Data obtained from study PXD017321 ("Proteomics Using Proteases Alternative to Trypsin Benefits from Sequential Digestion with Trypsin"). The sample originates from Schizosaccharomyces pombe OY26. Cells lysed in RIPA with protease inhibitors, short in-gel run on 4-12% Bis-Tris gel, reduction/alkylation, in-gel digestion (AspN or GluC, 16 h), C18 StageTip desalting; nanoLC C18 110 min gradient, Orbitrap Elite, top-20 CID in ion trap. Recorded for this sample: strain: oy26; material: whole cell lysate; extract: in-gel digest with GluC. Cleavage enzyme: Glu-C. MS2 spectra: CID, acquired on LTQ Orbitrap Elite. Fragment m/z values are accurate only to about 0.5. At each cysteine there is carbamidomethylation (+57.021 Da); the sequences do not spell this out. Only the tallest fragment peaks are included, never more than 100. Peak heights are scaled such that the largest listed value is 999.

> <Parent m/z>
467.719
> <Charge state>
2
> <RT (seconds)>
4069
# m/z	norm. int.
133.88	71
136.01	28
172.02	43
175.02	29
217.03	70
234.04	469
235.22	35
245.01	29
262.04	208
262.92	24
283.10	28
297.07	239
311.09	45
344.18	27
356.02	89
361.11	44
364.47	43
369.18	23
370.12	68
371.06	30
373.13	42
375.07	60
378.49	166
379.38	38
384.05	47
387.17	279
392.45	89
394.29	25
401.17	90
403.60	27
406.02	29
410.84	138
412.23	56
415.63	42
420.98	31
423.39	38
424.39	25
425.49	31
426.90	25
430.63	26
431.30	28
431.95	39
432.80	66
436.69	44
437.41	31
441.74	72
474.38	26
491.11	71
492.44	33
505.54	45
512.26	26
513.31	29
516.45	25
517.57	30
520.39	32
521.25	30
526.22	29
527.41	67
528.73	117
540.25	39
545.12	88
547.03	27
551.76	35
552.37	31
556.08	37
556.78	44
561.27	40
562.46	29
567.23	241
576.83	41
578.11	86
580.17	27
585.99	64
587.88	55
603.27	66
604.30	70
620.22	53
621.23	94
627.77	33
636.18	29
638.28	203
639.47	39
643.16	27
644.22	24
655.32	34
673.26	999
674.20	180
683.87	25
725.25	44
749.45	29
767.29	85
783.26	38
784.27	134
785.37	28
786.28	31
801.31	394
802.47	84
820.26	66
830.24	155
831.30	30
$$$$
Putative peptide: NFKTFYD 0.99
Modifications: none
Formula: C45H59N9O13
Monoisotopic mass: 933.4232 Da
Bonds covered: 6 of 6
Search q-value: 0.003
Protein match: Heat shock protein 90 homolog (swo1, P41887)
Protein's organism: Schizosaccharomyces pombe
Measured neutral mass: 933.423 Da
Order not shown by the fragments: none
Marked peaks: 133.88 = y1+ +D, 297.07 = y2+ +Y, 545.12 = y4+ +TF, 673.26 = y5+ +K, 410.84 = y6++ +F, 262.04 = b2+ +NF, 491.11 = b4+ +KT, 638.28 = b5+ +F, 801.31 = b6+ +Y, 401.17 = b6++, 245.01 = b2-NH3+, 373.13 = b3-NH3+, 620.22 = b5-H2O+, 621.23 = b5-NH3+, 784.27 = b6-NH3+, 234.04 = a2+, 136.01 = imm(Y), 639.47 = b5+ M+1, 674.20 = y5+ M+1, 785.37 = b6-NH3+ M+1, 802.47 = b6+ M+1